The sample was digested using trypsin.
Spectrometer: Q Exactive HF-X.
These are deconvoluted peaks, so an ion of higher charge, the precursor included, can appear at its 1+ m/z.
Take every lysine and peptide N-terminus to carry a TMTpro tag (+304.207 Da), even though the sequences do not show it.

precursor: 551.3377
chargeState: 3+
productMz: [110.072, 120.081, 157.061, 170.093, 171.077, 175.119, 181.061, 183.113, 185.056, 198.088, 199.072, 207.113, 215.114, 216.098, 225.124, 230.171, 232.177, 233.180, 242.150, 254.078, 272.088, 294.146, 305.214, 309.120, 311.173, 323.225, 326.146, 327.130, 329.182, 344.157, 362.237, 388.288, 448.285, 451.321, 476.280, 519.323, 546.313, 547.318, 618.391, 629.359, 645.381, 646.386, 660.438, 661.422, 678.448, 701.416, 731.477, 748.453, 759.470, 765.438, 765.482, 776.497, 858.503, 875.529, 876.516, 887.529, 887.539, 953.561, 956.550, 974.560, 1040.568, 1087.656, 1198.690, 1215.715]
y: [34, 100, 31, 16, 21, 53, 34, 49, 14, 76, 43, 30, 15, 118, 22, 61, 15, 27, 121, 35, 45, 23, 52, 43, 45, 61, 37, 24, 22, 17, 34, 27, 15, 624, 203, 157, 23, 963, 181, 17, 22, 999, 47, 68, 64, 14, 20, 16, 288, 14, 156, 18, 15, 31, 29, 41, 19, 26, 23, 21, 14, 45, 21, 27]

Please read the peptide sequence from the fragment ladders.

Precursor at m/z 551.3377 and 3+, hence neutral mass 1650.991 Da.

The y series goes from the C-terminus, and its starting value is water plus a proton (19.018):
y1 451.321: +432.303 = K(+304.21)
y3 678.448: +227.127 = perhaps A + R, or L/I + N, or Q + V (order unknown)
y4 765.482: +87.034 = S
Taking the last y ion from MH+ leaves 886.52 = a gap that this step does not resolve

For the b series, read from the N-terminus and start from a proton (1.007):
b1 362.237: +361.230 = G with the terminal +304.21
b2 476.280: +114.043 = N
b3 547.318: +71.038 = A
b4 646.386: +99.068 = V
b5 759.470: +113.084 = L/I
b6 887.529: +128.059 = Q
b7 974.560: +87.031 = S
Delta mass, final b ion to full peptide (MH+ minus water): 659.43 = a gap that this step does not resolve

These steps get as far as GNAVLQS{227.127}K, leaving the gaps open. I and L are not distinguished.

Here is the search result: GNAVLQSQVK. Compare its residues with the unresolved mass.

The gap of 227.127 is QV, calculated 227.127.
Calculated mass 1650.991 Da; observed 1650.991 Da.

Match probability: 99%
What each peak is: y1+ = 451.32 | y3+ = 678.45 | y4+ = 765.48 | b1+ = 362.24 | b2+ = 476.28 | b3+ = 547.32 | b4+ = 646.39 | b5+ = 759.47 | b6+ = 887.53 | b7+ = 974.56 | y3-H2O+ = 660.44 | y3-NH3+ = 661.42 | y4-NH3+ = 748.45 | y5-H2O+ = 875.53 | y5-NH3+ = 876.52 | b4-NH3+ = 629.36 | b7-H2O+ = 956.55 | a2+ = 448.29 | a3+ = 519.32 | a4+ = 618.39 | a5+ = 731.48 | internal QS-H2O = 198.09 | internal QS = 216.10 | internal LQ = 242.15 | internal LQS-H2O = 311.17 | internal QSQ-H2O = 326.15 | internal LQS = 329.18 | internal QSQ = 344.16 | whole tag = 305.21